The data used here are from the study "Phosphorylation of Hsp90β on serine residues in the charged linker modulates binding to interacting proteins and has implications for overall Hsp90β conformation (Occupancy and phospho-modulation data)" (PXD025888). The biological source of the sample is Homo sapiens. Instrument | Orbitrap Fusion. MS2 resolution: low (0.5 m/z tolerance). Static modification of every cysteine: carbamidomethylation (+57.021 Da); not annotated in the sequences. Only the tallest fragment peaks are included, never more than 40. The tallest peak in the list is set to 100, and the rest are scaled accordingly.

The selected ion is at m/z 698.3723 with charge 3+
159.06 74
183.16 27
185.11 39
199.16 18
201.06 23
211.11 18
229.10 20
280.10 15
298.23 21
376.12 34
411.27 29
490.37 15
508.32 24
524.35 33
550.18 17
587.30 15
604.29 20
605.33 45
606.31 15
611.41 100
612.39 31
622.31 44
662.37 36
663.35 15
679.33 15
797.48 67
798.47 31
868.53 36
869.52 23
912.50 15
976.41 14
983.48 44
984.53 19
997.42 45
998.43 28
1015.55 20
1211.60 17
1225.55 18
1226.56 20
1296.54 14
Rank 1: K[Label:13C(6)15N(2)]LEENPYDLDAWSILIR[Label:13C(6)15N(4)], probability 0.99
PTMs: a heavy SILAC label on K1 and a heavy SILAC label on R17; Molecular formula: C83[13C]12H147N17[15N]6O29; Calculated monoisotopic mass: 2092.0960 Da; Precursor mass error: -0.4 ppm; Share of listed intensity explained: 73%; Taxon: Homo sapiens; Measured neutral mass: 2092.095 Da; Order not fixed by the main ion series: K1-E4, P6-Y7
Annotation:
Imm-W	159.06
y1	185.11
y2-H2O	280.10
y2	298.23
y3	411.27
b8-H2O++ or b4-H2O	490.37
b4	508.32
y4	524.35
b5-H2O or b10-H2O++	604.29
b5-NH3	605.33
y5	611.41
y5 isotope	612.39
b5	622.31
y11-NH3++ or y11-H2O++	679.33
y6	797.48
y6 isotope	798.47
y7	868.53
y7 isotope	869.52
y8	983.48
y8 isotope	984.53
b8	997.42
b8 isotope	998.43
y10	1211.60
b10	1225.55
b11	1296.54